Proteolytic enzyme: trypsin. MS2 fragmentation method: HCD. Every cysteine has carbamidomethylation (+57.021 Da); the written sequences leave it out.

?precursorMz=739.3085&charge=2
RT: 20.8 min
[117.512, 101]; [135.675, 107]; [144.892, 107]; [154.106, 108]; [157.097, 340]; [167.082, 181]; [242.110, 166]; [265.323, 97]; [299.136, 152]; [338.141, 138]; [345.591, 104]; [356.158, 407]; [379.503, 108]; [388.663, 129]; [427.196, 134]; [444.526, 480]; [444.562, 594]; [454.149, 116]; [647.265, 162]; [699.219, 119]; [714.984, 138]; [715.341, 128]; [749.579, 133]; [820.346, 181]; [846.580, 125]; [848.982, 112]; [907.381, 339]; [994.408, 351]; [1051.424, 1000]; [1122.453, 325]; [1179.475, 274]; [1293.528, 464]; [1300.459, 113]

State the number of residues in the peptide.
16 residues.

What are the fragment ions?
820.346: y7
907.381: y8 +S
994.408: y9 +S
1051.424: y10 +G
1122.453: y11 +A
1179.475: y12 +G
1293.528: y14 +GG
647.265: y14 2+
242.110: b3 +[Acetyl]-AAG
299.136: b4 +G
356.158: b5 +G
427.196: b6 +A
167.082: b2-H2O
338.141: b5-H2O
157.097: a2

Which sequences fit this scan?
1. [Acetyl]-AAGGGAGSSEDDAQSR (confident, 99%)

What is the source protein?
Golgi phosphoprotein 3 (GOLPH3, Q9H4A6), residues 28 to 43.

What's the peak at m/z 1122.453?
The peak at m/z 1122.453 belongs to y11, i.e. the last 11 residues (AGSSEDDAQSR), charge 1+.

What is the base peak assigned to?
The signal at m/z 1051.424 is annotated y10: the last 10 residues (GSSEDDAQSR), charge 1+.